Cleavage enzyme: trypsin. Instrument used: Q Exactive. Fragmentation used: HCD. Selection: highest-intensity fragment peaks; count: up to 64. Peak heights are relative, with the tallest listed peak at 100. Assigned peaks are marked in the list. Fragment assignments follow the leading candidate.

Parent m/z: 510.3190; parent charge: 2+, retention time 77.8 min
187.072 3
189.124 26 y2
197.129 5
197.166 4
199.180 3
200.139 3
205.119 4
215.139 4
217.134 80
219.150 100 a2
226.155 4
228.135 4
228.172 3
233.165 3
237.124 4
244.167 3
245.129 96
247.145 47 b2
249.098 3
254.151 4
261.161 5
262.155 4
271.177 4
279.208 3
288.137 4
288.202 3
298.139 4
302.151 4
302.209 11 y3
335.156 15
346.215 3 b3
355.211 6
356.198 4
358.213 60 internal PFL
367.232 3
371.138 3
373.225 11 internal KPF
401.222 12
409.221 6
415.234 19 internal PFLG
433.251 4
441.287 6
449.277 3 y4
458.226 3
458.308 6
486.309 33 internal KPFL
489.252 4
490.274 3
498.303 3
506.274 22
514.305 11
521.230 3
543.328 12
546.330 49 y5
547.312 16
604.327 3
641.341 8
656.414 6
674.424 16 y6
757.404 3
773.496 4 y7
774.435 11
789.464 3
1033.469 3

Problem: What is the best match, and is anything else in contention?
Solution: {"VFVKPFLGI": "confident, 99%"}